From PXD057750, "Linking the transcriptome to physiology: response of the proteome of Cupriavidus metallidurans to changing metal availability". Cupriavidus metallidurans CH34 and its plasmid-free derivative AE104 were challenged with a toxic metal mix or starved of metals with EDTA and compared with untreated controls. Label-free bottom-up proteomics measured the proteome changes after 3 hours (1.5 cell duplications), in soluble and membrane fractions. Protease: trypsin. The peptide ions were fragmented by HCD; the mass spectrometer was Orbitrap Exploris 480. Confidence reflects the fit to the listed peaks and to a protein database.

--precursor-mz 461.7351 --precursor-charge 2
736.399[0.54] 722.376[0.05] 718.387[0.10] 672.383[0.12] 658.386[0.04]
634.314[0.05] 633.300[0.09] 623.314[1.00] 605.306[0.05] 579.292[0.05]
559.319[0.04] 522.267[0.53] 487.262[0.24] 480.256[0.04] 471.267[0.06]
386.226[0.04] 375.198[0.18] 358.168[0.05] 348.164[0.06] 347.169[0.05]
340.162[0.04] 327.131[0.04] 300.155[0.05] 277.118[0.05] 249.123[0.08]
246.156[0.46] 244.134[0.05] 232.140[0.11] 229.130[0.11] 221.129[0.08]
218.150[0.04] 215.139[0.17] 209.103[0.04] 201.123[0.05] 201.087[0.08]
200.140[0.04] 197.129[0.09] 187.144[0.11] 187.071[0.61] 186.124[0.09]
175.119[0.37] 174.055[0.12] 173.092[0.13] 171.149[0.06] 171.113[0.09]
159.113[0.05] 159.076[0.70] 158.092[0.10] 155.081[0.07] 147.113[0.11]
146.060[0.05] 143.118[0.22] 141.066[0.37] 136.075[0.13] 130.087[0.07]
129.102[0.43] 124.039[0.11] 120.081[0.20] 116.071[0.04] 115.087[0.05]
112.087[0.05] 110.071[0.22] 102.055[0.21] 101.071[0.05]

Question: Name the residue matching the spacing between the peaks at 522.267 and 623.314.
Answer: Spacing 101.047 -> threonine (T), residue mass 101.048.

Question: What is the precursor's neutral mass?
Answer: 921.456 Da = 2 × (m/z − 1.00728).

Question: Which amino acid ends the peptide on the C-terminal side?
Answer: Arginine, R.

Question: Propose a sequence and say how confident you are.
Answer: GELTFEAR
Chance of being right: 0.99

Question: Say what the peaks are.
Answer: 102.055 (imm(E)) | 112.087 (imm(R-NH3)) | 120.081 (imm(F)) | 158.092 (y1-NH3) | 159.076 (a2) | 173.092 (int EA-CO) | 175.119 (y1) | 187.071 (b2) | 187.144 (int LT-CO) | 197.129 (int LT-H2O) | 201.087 (int EA) | 215.139 (int LT) | 221.129 (int TF-CO) | 229.130 (y2-NH3) | 246.156 (y2) | 249.123 (int TF) | 277.118 (int FE) | 300.155 (b3) | 358.168 (y3-NH3) | 375.198 (y3) | 522.267 (y4) | 605.306 (y5-H2O) | 623.314 (y5) | 718.387 (y6-H2O) | 736.399 (y6)